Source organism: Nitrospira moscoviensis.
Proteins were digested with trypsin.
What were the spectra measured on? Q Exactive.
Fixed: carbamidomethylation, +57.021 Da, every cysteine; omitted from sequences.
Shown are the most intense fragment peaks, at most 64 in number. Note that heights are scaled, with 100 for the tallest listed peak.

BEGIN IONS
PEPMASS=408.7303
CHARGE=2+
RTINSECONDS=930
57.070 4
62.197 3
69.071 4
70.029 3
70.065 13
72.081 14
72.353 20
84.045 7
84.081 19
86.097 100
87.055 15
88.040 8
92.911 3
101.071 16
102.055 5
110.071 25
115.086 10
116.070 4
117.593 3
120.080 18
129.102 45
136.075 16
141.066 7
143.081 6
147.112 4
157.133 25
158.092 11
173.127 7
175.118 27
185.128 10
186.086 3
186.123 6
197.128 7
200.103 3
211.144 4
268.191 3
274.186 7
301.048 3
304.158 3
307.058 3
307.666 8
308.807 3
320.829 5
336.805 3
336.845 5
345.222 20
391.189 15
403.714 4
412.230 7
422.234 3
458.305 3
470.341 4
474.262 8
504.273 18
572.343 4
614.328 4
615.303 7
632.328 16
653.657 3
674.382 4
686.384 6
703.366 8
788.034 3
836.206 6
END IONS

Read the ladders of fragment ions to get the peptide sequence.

Taking the precursor at m/z 408.7303 with its charge of 2+, we get a neutral mass of 815.446 Da.

y fragments, read from the C-terminus, starting with one water and one proton (19.018):
y1 175.118: +156.100 = R
y2 304.158: +129.040 = E
y3 391.189: +87.031 = S
y4 504.273: +113.084 = L/I
y5 632.328: +128.055 = Q
y6 703.366: +71.038 = A
Going from the last y ion to the whole peptide (MH+): 113.09 = L/I

The peptide in the match is LAQLSER, at 815.450 Da by calculation. The ladders do not distinguish L from I.

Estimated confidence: 99%
Peaks accounted for: 84.045 [E-H2O immonium], 86.097 [L/I immonium], 101.071 [Q immonium], 102.055 [E immonium], 157.133 [a2], 158.092 [y1-NH3], 175.118 [y1], 185.128 [b2], 304.158 [y2], 307.666 [y5-H2O++], 391.189 [y3], 504.273 [y4], 614.328 [y5-H2O], 615.303 [y5-NH3], 632.328 [y5], 703.366 [y6]
Probable second peptide in the scan: NADVHNGGIAVR [z=3] - 186.086 [b2], 274.186 [y2], 345.222 [y3], 458.305 [y4], 572.343 [y6], 686.384 [y7]